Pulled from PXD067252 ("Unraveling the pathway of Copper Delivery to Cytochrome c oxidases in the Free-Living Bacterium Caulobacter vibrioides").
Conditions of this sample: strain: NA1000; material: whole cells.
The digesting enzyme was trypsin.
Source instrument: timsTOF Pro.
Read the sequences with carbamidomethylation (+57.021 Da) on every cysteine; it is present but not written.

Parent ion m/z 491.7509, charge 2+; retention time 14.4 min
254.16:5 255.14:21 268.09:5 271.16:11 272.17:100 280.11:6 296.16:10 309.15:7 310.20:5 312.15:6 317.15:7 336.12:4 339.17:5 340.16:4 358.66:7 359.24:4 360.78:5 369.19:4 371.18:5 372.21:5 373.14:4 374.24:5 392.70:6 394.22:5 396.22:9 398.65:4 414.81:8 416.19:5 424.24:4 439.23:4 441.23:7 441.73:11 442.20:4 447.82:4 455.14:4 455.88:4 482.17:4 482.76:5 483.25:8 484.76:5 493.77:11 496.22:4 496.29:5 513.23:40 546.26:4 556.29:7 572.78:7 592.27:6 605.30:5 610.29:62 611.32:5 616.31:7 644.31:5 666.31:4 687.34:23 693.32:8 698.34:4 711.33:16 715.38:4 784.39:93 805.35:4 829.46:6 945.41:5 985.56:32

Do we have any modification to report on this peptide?
No modifications to list.

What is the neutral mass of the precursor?
981.487 Da, the result of (m/z minus 1.00728) times 2.

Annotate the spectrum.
{"272.17": "y(2)+", "616.31": "y(6)+", "687.34": "y(7)+", "784.39": "y(8)+", "392.70": "y(8)++", "441.23": "y(9)++", "296.16": "b(3)+", "711.33": "b(8)+", "255.14": "y(2)-NH3+", "369.19": "y(3)-H2O+", "693.32": "b(8)-H2O+", "513.23": "int. PAASAD"}

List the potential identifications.
TPPAASADPR
Match probability: 0.99
Could also be: -

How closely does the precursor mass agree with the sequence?
Computed m/z 491.7513, giving -0.7 ppm error.

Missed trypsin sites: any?
None present.

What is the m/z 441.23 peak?
The signal at m/z 441.23 corresponds to y(9)++, namely the last 9 residues (PPAASADPR), charge 2+.

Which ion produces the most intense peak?
m/z 272.17, ion y(2)+, the last 2 residues (PR), charge 1+.